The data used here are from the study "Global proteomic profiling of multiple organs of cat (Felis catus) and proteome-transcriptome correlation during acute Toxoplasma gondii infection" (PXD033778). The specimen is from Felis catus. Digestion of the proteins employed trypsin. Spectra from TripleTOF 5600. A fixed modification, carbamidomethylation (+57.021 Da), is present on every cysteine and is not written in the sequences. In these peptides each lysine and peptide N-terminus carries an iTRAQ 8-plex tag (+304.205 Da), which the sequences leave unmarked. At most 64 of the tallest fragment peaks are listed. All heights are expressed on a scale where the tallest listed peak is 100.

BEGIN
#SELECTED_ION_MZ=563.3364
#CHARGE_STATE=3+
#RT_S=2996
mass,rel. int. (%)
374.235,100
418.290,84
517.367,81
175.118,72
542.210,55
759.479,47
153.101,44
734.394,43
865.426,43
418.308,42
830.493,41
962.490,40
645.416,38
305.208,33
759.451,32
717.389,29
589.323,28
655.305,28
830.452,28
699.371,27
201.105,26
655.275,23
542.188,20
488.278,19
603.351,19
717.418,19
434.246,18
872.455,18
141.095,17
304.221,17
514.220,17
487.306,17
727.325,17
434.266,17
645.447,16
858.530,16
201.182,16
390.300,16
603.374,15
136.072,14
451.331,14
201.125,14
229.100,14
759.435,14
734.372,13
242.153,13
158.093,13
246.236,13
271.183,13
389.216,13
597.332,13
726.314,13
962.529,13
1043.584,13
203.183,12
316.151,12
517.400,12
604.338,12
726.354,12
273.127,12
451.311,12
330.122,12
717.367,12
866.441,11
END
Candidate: LVQNVIQTVVDR
Match probability: 99%
Chemical formula: C67[13C]7H130N21[15N]O22
Calculated mass: 1686.9935 Da
Precursor error: -3.6 ppm
Share of listed intensity explained: 31%
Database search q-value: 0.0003
Species: Felis catus
Neutral mass: 1686.987 Da
Explained peaks: y(1)-NH3+ at 158.093; y(1)+ at 175.118; y(3)+ at 389.216; a(1)+ at 390.300; b(1)+ at 418.290; y(4)+ at 488.278; b(2)+ at 517.367; y(5)+ at 589.323; b(3)+ at 645.416; y(6)-H2O+ at 699.371; y(6)+ at 717.389; b(4)+ at 759.479; b(5)+ at 858.530; y(9)+ at 1043.584